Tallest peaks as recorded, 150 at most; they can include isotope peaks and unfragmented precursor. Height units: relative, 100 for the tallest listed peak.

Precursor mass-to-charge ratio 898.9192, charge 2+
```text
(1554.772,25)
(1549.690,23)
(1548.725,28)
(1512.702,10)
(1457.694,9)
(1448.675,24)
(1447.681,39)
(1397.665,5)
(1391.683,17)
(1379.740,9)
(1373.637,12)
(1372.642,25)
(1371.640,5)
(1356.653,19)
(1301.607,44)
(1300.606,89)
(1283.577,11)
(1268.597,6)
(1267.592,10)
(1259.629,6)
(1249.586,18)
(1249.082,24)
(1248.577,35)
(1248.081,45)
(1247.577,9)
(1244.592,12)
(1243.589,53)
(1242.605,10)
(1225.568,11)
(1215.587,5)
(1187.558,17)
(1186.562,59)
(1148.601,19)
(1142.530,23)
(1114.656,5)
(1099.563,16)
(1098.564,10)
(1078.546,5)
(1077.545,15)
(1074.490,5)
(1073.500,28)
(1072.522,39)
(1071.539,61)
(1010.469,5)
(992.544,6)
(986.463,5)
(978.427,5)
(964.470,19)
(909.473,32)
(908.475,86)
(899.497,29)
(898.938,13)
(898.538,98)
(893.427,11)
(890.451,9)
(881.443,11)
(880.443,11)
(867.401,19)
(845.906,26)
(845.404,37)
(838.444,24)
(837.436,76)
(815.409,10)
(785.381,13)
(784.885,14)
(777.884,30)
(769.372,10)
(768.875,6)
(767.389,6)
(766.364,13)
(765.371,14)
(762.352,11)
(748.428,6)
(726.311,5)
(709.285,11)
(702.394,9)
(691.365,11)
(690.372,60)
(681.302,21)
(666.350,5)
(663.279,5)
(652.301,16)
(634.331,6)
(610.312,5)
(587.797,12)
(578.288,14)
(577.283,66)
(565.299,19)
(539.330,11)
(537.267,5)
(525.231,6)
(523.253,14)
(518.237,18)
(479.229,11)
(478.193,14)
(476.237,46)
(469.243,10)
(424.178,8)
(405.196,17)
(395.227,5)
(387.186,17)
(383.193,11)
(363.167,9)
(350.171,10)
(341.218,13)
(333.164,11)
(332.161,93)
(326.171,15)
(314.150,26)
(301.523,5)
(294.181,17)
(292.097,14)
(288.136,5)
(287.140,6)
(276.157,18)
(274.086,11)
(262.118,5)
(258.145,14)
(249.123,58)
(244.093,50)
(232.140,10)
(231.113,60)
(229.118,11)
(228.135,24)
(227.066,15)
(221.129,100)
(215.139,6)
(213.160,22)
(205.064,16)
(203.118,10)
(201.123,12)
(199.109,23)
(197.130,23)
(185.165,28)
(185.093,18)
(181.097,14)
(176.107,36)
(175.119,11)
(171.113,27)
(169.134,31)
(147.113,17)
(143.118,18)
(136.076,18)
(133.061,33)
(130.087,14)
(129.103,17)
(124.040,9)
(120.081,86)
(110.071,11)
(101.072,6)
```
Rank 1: FTTFNDYAFLTAEEK
Confidence: 99%
Monoisotopic mass: 1795.8305 Da | Matched intensity: 45% | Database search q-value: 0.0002 | Species: Gallus gallus | Measured neutral mass: 1795.824 Da | Residues the ladder does not order: F1-T2
Identified fragments: 147.113 y1 | 276.157 y2 | 405.196 y3 | 476.237 y4 | 577.283 y5 | 690.372 y6 | 837.436 y7 | 908.475 y8 | 1071.539 y9 | 1186.562 y10 | 1300.606 y11 | 1447.681 y12 | 1548.725 y13 | 249.123 b2 | 350.171 b3 | 726.311 b6 | 129.103 y1-H2O | 130.087 y1-NH3 | 258.145 y2-H2O | 387.186 y3-H2O | 1283.577 y11-NH3 | 231.113 b2-H2O | 332.161 b3-H2O | 479.229 b4-H2O | 709.285 b6-NH3 | 221.129 a2 | 197.130 int LT-H2O | 215.139 int LT | 262.118 int FN | 363.167 int TFN | 478.193 int TFND | 120.081 immonium F | 136.076 immonium Y | 333.164 b3-H2O isotope | 578.288 y5 isotope | 838.444 y7 isotope | 909.473 y8 isotope | 1187.558 y10 isotope | 1301.607 y11 isotope | 1448.675 y12 isotope

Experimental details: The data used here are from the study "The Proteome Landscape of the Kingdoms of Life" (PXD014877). Conditions of this sample: organism: Gallus gallus; fraction: high-pH fraction 7. Protease used: trypsin. The peptide ions were fragmented by HCD; the mass spectrometer was Q Exactive.